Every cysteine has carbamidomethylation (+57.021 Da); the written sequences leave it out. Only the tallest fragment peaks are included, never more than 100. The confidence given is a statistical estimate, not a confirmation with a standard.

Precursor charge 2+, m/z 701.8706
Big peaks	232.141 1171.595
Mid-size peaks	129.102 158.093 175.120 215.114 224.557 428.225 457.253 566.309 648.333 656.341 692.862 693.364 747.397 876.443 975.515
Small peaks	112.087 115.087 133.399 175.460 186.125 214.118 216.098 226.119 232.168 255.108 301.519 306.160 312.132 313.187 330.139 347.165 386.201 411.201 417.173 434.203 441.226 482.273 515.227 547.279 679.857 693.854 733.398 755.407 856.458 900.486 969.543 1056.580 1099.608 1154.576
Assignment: VGDRVEVTLSDGR
Chance of being right: 99%
PTMs: none; Molecular formula: C57H99N19O22; Calculated mass: 1401.7212 Da; Bonds covered: 10 of 12; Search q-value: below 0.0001; Protein match: NAD(P)H-quinone dehydrogenase (OGH68_23020, A0ABY6IAM4); Position in protein: 258-270; Protein's organism: Streptomyces peucetius; Order not shown by the fragments: V1-D3
Assignments: {"112.087": "imm(R-NH3)", "129.102": "a2", "158.093": "y1-NH3", "175.120": "y1", "215.114": "y2-NH3", "232.141": "y2", "330.139": "y3-NH3", "347.165": "y3", "411.201": "b4-NH3", "417.173": "y4-NH3", "428.225": "b4", "434.203": "y4", "547.279": "y5", "566.309": "y10++", "648.333": "y6", "656.341": "b6", "692.862": "precursor-H2O++", "693.364": "precursor-NH3++", "747.397": "y7", "755.407": "b7", "856.458": "b8", "876.443": "y8", "969.543": "b9", "975.515": "y9", "1056.580": "b10", "1154.576": "b11-NH3", "1171.595": "b11"}

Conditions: This one is from Streptomyces peucetius subsp. caesius. Cleavage enzyme: trypsin. Setup: Q Exactive HF, HCD.